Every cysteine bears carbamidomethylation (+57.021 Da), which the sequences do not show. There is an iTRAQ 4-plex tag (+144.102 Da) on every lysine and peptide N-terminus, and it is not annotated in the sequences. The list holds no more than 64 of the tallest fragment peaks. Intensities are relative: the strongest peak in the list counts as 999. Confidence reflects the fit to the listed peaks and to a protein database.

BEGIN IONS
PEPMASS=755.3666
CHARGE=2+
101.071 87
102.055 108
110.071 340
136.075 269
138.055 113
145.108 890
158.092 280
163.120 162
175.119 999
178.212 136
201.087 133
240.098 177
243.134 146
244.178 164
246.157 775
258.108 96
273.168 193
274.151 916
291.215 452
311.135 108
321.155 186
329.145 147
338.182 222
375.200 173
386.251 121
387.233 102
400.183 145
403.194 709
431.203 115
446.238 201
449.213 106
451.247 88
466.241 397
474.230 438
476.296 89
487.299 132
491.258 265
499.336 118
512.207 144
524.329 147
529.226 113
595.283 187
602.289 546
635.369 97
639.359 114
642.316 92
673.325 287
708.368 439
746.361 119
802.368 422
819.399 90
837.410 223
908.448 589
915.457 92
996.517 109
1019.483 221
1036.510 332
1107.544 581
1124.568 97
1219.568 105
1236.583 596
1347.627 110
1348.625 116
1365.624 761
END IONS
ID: EEAQAEIEQYR (0.99)
Formula: C61[13C]3H100N17[15N]O24
Calculated monoisotopic mass: 1508.7229 Da
Explained intensity: 74%
Backbone bonds with an ion: 10 of 10
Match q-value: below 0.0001
Neutral mass: 1508.719 Da
Peak assignments:
imm Q: 101.071
imm E: 102.055
imm Y: 136.075
tag ion: 145.108
y1-NH3: 158.092
y1: 175.119
EA internal: 201.087
EQ-H2O internal: 240.098
EI internal: 243.134
a1: 246.157
EQ internal: 258.108
b1: 274.151
EAQ-H2O internal: 311.135
y2-NH3: 321.155
EAQ internal: 329.145
y2: 338.182
a2: 375.200
EAQA internal: 400.183
b2: 403.194
a3: 446.238
y3-NH3: 449.213
y3: 466.241
b3: 474.230
y4: 595.283
b4: 602.289
b5: 673.325
y5: 708.368
p-H2O++: 746.361
b6: 802.368
y6-H2O: 819.399
y6: 837.410
y7: 908.448
b7: 915.457
y8-NH3: 1019.483
y8: 1036.510
y9: 1107.544
y10-NH3: 1219.568
y10: 1236.583

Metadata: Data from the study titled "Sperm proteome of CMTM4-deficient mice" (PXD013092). The sample was obtained from Mus musculus. Conditions of this sample: material: sperm; itraq mix: Cmtm4 knockout and wild type. Digestion was done with trypsin. What were the spectra measured on? Q Exactive.